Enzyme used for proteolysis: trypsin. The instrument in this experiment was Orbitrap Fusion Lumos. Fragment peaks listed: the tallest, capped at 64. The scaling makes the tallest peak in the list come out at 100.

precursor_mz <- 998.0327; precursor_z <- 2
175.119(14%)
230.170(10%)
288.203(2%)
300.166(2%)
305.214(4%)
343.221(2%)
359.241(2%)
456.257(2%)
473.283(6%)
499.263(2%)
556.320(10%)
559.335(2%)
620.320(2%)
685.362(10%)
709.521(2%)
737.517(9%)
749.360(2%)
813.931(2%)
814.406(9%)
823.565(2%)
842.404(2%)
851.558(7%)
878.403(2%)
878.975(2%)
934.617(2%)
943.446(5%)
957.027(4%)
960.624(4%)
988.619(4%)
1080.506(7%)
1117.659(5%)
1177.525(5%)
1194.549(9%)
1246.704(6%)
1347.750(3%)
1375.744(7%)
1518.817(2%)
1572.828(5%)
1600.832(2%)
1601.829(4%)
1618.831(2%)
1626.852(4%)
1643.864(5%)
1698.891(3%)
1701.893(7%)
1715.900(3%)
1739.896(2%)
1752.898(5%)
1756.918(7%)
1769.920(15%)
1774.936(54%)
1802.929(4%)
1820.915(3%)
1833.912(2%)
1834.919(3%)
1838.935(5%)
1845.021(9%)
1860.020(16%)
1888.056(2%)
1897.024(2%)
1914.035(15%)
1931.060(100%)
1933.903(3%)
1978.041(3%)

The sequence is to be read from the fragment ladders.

The precursor m/z of 998.0327 at charge 2+ translates to a neutral mass of 1994.051 Da.

Here is the y series, read from the C-terminus and starting from water plus a proton (19.018):
y1 175.119: +156.101 = R
y2 288.203: +113.084 = L/I
y3 359.241: +71.038 = A
y4 473.283: +114.042 = N
y5 620.320: +147.037 = M(+15.99)
y6 749.360: +129.040 = E
y7 878.403: +129.043 = E
Final y -> MH+: 1116.66 = an open gap

The b-ion series, read from the N-terminus, with a start of 1.007 (one proton):
b1 737.517: +736.510 = K(+304.21) with the terminal +304.21
b2 851.558: +114.041 = N
b3 988.619: +137.061 = H
b4 1117.659: +129.040 = E
b5 1246.704: +129.045 = E
b6 1375.744: +129.040 = E

The matched peptide reads [+304.2071]-K[+304.2071]NHEEEM[+15.9949]NALR and has a calculated mass of 1994.050 Da. The masses do not tell L from I, so that choice is not read from the ladders.

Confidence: 0.99
Fragment assignments:
- y1, 175.119
- y5-CH4SO, 556.320
- y6-CH4SO, 685.362
- y7-CH4SO, 814.406
- b1, 737.517
- y10-CH4SO, 1194.549
- b6, 1375.744
- y9-CH4SO, 1080.506
- b2, 851.558
- b5, 1246.704
- y4, 473.283
- b9-CH4SO, 1643.864
- b8-CH4SO, 1572.828
- y8-CH4SO, 943.446
- b4, 1117.659
- whole tag, 305.214
- b10-H2O, 1802.929
- b3, 988.619
- a3, 960.624
- a6, 1347.750
- y4-NH3, 456.257
- y3, 359.241
- a1, 709.521
- a2, 823.565
- y6, 749.360
- y2, 288.203
- y5, 620.320
- y7, 878.403